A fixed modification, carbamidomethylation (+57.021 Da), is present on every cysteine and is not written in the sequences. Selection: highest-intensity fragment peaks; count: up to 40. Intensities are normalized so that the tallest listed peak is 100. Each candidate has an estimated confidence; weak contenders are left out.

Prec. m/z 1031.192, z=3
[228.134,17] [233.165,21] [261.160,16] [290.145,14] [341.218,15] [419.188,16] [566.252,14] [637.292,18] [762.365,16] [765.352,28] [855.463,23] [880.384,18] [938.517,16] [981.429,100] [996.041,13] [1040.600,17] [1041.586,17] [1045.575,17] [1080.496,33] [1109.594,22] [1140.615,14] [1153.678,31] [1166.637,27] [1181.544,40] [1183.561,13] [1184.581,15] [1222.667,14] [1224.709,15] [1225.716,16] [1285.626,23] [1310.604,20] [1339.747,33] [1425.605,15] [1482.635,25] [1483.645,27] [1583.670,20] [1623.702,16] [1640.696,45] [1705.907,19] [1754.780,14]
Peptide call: VKLQELESLIANLGTGDETVTDQAFEDR [90%]
Molecular formula: C132H215N35O50
Calculated mass: 3090.5357 Da
Explained intensity: 59%
Bond coverage: 17 of 27
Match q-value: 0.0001
Order taken from the database: V1-L9, N12-L13, D27-R28
Annotated peaks: int(NL) at 228.134; y2 at 290.145; y3 at 419.188; y4 at 566.252; y5 at 637.292; y6 at 765.352; y7 at 880.384; y8 at 981.429; b9 at 1040.600; y9 at 1080.496; b10 at 1153.678; y10 at 1181.544; b11 at 1224.709; b11 M+1 at 1225.716; y11 at 1310.604; y12 at 1425.605; y13 at 1482.635; y13 M+1 at 1483.645; y14 at 1583.670; y15 at 1640.696

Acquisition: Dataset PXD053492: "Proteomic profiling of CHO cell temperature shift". The sample derives from Cricetulus griseus. The sample: strain: CHO-K1 (monoclonal antibody producing); material: cells; medium: SFM-II; treatment: temperature shift to 31 °C. The digesting enzyme was trypsin. Acquisition: HCD on Orbitrap Eclipse.